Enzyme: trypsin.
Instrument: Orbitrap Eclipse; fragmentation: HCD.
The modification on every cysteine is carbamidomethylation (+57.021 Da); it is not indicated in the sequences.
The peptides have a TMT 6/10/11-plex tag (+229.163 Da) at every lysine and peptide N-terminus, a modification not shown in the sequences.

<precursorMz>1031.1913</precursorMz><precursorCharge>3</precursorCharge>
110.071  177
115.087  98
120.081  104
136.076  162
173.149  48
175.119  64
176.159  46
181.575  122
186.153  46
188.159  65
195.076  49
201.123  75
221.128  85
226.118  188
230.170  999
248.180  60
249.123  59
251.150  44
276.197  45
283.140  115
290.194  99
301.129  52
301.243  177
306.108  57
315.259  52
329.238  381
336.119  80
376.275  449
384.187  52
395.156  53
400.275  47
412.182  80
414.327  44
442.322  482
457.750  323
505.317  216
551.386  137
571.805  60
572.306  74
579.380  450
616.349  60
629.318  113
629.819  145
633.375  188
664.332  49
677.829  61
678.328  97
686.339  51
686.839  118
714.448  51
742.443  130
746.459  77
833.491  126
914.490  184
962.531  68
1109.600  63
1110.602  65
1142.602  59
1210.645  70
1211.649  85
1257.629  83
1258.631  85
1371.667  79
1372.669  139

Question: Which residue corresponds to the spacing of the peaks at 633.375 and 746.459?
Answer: The residue mass of leucine or isoleucine (L/I) is 113.084, which matches the gap of 113.084.

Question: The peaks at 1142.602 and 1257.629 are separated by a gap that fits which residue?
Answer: Here the gap is 115.027, a match for aspartate (D) with its residue mass of 115.027.

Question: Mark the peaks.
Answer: 376.28 = y1+ +K, 505.32 = y2+ +E, 633.38 = y3+ +Q, 746.46 = y4+ +L, 833.49 = y5+ +S, 962.53 = y6+ +E, 1109.60 = y7+ +F, 1210.65 = y8+ +T, 329.24 = b1+ +V, 442.32 = b2+ +L, 579.38 = b3+ +H, 290.19 = b3++, 742.44 = b4+ +Y, 914.49 = b6+ +GD, 457.75 = b6++, 1142.60 = b8+ +LD, 571.81 = b8++, 1257.63 = b9+ +D, 629.32 = b9++, 1371.67 = b10+ +N, 686.34 = b10++, 616.35 = y3-NH3+, 677.83 = b10-NH3++, 301.24 = a1+, 414.33 = a2+, 551.39 = a3+, 714.45 = a4+, 201.12 = internal-VT, 221.13 = internal-TF-CO, 226.12 = internal-PQ, 249.12 = internal-TF, 251.15 = internal-LH, 283.14 = internal-PQG, 301.13 = internal-HY, 336.12 = internal-YGD, 412.18 = internal-PQGE, 110.07 = immonium H, 120.08 = immonium F, 136.08 = immonium Y, 230.17 = intact tag, 572.31 = b8++ M+1, 629.82 = b9++ M+1, 678.33 = b10-NH3++ M+1, 1110.60 = y7+ M+1, 1211.65 = y8+ M+1, 1258.63 = b9+ M+1

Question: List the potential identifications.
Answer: VLHYGDLDDNPQGEVTFESLQEK, probability 99%

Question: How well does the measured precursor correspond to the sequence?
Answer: With a calculated m/z of 1031.1923, the error comes to -1.0 ppm.

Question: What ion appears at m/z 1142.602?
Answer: m/z 1142.602 = b8+; the first 8 residues (VLHYGDLD), charge 1+.

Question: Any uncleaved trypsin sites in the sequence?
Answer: None were missed.